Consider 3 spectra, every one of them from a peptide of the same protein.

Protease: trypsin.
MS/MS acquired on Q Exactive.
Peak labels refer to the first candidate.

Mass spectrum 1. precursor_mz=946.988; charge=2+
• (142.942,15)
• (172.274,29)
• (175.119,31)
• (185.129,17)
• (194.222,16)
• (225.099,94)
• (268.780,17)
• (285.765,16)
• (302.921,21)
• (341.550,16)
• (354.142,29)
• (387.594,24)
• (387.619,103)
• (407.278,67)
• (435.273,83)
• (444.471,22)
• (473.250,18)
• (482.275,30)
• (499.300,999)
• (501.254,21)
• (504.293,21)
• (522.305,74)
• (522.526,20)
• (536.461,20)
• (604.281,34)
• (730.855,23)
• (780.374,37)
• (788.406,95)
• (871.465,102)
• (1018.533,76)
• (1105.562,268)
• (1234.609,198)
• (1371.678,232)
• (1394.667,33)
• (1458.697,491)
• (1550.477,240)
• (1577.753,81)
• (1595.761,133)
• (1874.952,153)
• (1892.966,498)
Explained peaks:
y1 +R	175.119
y5	499.300
y9	871.465
y10 +F	1018.533
y11 +S	1105.562
y12 +E	1234.609
y13 +H	1371.678
y14 +S	1458.697
y15 +H	1595.761
b2 +AL	185.129
b4 +IH	435.273
b5 +S	522.305
b7 +HE	788.406
b13	1394.667
y5-NH3	482.275
y10-NH3(2+)	501.254
y15-H2O	1577.753
b5-H2O	504.293
a4	407.278
parent	1892.966
internal-HS	225.099
internal-SHE	354.142
Suggested sequence: ALIHSHESFGTVDGPGIR
Match confidence: firm
Close rivals: none close

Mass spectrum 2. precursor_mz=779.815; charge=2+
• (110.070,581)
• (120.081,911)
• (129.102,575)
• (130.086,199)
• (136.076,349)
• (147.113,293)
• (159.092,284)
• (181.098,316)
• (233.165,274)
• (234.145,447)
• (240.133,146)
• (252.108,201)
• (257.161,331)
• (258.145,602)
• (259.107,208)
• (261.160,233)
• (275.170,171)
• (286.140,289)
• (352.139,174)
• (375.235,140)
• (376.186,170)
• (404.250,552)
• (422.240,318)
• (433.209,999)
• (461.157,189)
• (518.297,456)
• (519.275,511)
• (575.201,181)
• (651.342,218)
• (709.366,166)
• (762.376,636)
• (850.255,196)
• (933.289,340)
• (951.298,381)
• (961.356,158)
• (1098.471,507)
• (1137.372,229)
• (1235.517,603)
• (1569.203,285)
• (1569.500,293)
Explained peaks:
y1 +K	147.113
y2 +Q	275.170
y3 +F	422.240
y5 +TW	709.366
y8 +NC(cam)D	1098.471
y9 +H	1235.517
b3 +YC(cam)H	461.157
b4 +N	575.201
b6 +C(cam)D	850.255
b7 +T	951.298
b8 +W	1137.372
y1-H2O	129.102
y1-NH3	130.086
y2-H2O	257.161
y2-NH3	258.145
b7-H2O	933.289
internal-HN	252.108
imm. H	110.070
imm. F	120.081
imm. Y	136.076
imm. W	159.092
Suggested sequence: YC(cam)HNC(cam)DTWFQK
Match confidence: firm
Close rivals: none close

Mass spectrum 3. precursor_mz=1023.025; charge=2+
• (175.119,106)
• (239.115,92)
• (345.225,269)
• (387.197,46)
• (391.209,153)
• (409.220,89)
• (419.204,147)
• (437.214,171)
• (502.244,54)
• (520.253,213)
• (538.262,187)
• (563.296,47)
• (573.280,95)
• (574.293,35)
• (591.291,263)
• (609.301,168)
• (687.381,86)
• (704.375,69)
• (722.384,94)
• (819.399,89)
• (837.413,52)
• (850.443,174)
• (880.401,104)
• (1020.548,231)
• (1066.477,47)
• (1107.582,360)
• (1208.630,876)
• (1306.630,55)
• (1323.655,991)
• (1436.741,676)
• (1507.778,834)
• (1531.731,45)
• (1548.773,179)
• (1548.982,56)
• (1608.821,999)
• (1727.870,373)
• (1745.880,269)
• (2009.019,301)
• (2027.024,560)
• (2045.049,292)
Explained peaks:
y1 +R	175.119
y3 +AV	345.225
y5 +ND	574.293
y6 +L	687.381
y7 +Y	850.443
y9 +GI	1020.548
y10 +S	1107.582
y11 +T	1208.630
y12 +D	1323.655
y13 +I	1436.741
y14 +A	1507.778
y15 +T	1608.821
y16 +H	1745.880
b4	437.214
b5 +T	538.262
b6 +A	609.301
b7 +I	722.384
b8 +D	837.413
y12-NH3	1306.630
y16-H2O	1727.870
b4-H2O	419.204
b5-H2O	520.253
b6-H2O	591.291
b7-H2O	704.375
b8-H2O	819.399
a4	409.220
internal-HT	239.115
Suggested sequence: EGIHTAIDTSGIYLNDAVR
Match confidence: firm
Close rivals: none close

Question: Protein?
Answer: Pyruvate formate-lyase-activating enzyme (pflA, A0A0B7GWK3, Treponema phagedenis).

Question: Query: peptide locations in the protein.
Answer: ALIHSHESFGTVDGPGIR (2-19), YCHNCDTWFQK (33-43), EGIHTAIDTSGIYLNDAVR (94-112).

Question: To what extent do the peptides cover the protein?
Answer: 48 of 239 residues; coverage 20%.